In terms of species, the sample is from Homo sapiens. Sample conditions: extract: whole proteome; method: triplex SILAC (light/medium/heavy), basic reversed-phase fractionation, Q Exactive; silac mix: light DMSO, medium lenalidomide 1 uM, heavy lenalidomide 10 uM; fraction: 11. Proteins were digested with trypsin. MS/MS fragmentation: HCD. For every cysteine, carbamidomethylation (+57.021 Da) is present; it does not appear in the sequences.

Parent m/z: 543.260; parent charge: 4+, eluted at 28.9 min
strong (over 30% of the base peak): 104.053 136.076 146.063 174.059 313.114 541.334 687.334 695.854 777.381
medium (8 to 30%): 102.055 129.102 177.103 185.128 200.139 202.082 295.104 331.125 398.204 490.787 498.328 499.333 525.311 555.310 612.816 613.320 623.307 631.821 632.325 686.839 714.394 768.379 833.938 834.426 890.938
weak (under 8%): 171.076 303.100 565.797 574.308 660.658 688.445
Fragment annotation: 688.45 (y5) | 574.31 (y9^2+) | 631.82 (y10^2+ +D) | 695.85 (y11^2+ +Q) | 777.38 (y12^2+ +Y) | 890.94 (y14^2+ +NL) | 623.31 (y15^3+ +S) | 174.06 (b1 +(ac)-M) | 303.10 (b2 +E) | 129.10 (y1-H2O) | 565.80 (y9-NH3^2+) | 686.84 (y11-H2O^2+) | 687.33 (y11-NH3^2+) | 768.38 (y12-H2O^2+) | 146.06 (a1) | 202.08 (SN internal) | 313.11 (ESN-H2O internal) | 331.13 (ESN internal) | 102.06 (imm. E) | 104.05 (imm. M) | 136.08 (imm. Y) | 632.33 (y10^2+ M+1)
Possible peptides:
- (ac)-MESNLYQDQSEDKREKK (0.99)
Formula: C89H144N26O35S | Cleavages seen: 8 of 16 | Precursor neutral mass: 2169.011 Da